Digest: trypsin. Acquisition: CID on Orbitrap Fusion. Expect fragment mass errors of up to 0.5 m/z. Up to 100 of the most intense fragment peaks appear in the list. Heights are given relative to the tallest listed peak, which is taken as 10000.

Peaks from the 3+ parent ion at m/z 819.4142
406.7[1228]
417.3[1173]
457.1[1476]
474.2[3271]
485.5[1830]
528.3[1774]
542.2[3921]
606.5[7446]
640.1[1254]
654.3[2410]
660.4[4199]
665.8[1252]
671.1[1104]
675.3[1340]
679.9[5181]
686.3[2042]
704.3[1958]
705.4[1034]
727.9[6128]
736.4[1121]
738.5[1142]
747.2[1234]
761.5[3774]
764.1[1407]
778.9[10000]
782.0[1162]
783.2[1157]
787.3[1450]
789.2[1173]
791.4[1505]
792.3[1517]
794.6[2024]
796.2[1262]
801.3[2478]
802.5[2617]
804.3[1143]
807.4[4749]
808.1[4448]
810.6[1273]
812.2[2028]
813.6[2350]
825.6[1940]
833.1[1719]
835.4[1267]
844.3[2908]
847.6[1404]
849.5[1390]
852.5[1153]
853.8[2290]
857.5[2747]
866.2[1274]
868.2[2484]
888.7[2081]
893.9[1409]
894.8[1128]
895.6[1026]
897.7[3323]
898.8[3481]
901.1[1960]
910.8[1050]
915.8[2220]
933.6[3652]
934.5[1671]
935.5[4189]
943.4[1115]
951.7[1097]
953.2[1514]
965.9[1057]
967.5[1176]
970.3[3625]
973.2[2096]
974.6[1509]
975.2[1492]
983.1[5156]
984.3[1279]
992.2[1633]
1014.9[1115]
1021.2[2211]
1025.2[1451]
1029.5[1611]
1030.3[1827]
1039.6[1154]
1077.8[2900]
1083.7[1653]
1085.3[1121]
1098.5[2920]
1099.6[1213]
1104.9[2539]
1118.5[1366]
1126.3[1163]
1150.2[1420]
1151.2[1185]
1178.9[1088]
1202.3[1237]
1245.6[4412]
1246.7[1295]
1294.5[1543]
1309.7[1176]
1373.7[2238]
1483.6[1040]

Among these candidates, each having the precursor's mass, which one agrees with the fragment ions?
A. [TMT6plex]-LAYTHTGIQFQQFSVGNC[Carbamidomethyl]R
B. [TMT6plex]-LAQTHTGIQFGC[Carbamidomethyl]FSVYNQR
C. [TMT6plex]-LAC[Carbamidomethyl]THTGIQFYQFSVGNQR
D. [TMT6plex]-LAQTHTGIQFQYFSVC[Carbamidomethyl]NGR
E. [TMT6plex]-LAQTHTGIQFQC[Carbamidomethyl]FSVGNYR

Chosen: C ([TMT6plex]-LAC[Carbamidomethyl]THTGIQFYQFSVGNQR). The matched b and y ions number 4 for A, 4 for B, 23 for C, 2 for D and 4 for E.

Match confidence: 99%
Assigned peaks: b5 2+ (406.7); y3 (417.3); y4 (474.2); b8 2+ (542.2); b9 2+ (606.5); y6 (660.4); b4 (675.3); b10 2+ (679.9); b11 2+ (761.5); y7 (807.4); b12 2+ (825.6); b13 2+ (898.8); y8 (935.5); b15-H2O 2+ (983.1); b15 2+ (992.2); b17 2+ (1077.8); b8 (1083.7); y9 (1098.5); y9 13C (1099.6); y10 (1245.6); y10 13C (1246.7); y11 (1373.7)